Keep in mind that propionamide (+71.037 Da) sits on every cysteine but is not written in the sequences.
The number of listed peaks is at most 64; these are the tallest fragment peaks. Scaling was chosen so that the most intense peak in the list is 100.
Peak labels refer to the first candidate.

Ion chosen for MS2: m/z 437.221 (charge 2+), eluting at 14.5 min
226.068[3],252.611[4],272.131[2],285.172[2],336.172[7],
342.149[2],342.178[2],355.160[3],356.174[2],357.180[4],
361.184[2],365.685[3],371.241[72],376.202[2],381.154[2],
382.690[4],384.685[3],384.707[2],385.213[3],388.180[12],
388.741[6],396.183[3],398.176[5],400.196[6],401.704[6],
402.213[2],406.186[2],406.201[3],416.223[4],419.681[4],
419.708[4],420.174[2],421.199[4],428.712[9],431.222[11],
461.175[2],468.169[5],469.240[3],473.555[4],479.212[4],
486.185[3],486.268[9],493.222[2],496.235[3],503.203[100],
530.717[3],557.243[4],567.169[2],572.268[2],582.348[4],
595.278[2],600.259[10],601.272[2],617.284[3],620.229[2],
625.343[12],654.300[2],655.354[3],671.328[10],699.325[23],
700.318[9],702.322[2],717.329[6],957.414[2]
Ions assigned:
y3: 371.241
y4: 486.268
b3: 388.180
b4: 503.203
b5: 600.259
b6: 699.325
y4-NH3: 469.240
y5-NH3: 625.343
y6-NH3++: 400.196
a6: 671.328
precursor-NH3++: 428.712
Match: GCRDPVR (90%)
Theoretical neutral mass: 872.4287 Da
Intensity explained: 60%
Backbone bonds with an ion: 4 of 6
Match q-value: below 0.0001
Neutral mass: 872.427 Da
Specificity: one end was not made by the enzyme
Order not shown by the fragments: G1-R3

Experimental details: This sample is of Homo sapiens origin. The proteins had been digested by trypsin. What were the spectra measured on? timsTOF Pro.